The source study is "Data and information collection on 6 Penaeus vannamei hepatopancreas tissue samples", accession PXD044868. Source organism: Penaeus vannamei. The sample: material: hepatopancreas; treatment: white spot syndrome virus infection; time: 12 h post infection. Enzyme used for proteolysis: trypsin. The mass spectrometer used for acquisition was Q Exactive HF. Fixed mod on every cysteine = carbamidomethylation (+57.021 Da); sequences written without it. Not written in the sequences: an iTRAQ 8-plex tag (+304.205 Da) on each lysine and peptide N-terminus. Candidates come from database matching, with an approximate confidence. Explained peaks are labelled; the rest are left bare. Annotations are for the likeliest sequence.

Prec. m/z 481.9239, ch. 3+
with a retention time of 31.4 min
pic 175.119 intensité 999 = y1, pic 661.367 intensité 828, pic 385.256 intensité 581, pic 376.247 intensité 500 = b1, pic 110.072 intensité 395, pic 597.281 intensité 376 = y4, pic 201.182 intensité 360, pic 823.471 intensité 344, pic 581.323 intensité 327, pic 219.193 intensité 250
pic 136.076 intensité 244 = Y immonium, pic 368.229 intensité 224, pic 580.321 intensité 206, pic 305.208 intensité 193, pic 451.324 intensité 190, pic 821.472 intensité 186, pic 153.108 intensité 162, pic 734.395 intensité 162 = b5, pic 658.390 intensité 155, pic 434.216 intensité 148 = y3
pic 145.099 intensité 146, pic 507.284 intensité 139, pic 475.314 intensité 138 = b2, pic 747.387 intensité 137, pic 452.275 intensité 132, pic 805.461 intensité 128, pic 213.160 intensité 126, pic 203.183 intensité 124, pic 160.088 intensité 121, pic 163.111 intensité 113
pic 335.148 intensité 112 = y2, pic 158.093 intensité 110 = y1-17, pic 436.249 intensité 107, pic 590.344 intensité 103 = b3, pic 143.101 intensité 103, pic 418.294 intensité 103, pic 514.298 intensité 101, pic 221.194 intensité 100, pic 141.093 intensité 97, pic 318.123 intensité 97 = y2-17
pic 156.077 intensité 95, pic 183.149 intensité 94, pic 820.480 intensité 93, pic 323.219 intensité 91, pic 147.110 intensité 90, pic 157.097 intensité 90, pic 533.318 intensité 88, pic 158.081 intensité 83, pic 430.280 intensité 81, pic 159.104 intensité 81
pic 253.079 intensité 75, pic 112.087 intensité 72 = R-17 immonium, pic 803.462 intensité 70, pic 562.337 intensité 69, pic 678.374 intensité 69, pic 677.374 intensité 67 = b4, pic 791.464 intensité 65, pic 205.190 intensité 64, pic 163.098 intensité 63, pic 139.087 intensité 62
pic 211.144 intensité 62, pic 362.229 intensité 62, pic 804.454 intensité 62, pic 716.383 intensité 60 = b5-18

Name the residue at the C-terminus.
Arginine, symbol R.

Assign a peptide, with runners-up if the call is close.
#1 AVDSGIYVCR | 99%

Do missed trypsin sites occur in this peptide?
No, none.

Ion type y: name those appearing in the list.
y1, y2, y3 and y4.

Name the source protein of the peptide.
Putative basement membrane-specific heparan sulfate proteoglycan core protein isoform X11 (C7M84_005268, A0A3R7SUV3), residues 873 to 882.

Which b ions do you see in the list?
b1, b2, b3, b4 and b5.